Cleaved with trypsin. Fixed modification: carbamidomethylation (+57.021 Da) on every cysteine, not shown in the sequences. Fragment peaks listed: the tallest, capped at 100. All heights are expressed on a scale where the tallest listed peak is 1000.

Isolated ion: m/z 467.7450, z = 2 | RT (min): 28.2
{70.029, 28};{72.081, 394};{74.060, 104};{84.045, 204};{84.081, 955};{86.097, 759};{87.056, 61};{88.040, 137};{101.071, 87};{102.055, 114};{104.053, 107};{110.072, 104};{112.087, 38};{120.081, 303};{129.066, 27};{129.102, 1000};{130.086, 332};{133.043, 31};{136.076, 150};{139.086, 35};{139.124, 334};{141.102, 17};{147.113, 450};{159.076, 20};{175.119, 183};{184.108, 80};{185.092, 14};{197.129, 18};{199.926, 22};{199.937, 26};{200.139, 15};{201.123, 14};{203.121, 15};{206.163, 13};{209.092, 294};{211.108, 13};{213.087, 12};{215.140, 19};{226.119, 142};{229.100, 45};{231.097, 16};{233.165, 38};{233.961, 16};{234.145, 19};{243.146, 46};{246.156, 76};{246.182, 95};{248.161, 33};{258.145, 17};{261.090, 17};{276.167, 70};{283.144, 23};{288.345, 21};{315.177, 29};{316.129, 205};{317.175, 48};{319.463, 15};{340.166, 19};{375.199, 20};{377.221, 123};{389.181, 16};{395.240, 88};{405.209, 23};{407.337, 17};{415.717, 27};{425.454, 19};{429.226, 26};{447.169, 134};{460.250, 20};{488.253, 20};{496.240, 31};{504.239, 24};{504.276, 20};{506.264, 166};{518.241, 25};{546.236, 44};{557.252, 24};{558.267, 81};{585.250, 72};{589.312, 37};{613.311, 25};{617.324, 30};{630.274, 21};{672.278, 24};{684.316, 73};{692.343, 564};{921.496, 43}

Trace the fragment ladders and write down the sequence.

Neutral precursor mass: 933.475 Da, from m/z 467.7450 at charge 2+.

y series, C-terminal residue first, counted from water plus a proton (19.018):
y1 147.113: +128.095 = K
y2 246.182: +99.069 = V
y3 377.221: +131.039 = M
y4 506.264: +129.043 = E
y5 692.343: +186.079 = W
Step from the last y ion to MH+: 242.14 = a mass that would fit E + L/I, or K + N

b ladder, starting at 1.007 for a proton, read from the N-terminus:
b2 243.146: +242.139 = a mass that would fit E + L/I, or K + N
b3 429.226: +186.080 = W
b4 558.267: +129.041 = E
End of the b ladder to MH+ - H2O: 358.21 = a stretch of undetermined residues

These singly charged ions give only part of the sequence: <242.139>WEMVK.

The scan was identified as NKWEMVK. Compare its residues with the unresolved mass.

NK weighs 242.138, for the gap of 242.139.
Peptide mass: 933.474 Da (calculated).

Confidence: almost certain, 99%
Fragment assignments: 72.081 [imm. V], 84.045 [imm. E-H2O], 84.081 [imm. K-NH3], 87.056 [a1], 102.055 [imm. E], 104.053 [imm. M], 129.102 [y1-H2O], 130.086 [y1-NH3], 147.113 [y1], 226.119 [b2-NH3], 243.146 [b2], 246.182 [y2], 377.221 [y3], 429.226 [b3], 447.169 [int(WEM)], 488.253 [y4-H2O], 506.264 [y4], 546.236 [int(WEMV)], 558.267 [b4], 672.278 [b5-NH3], 692.343 [y5]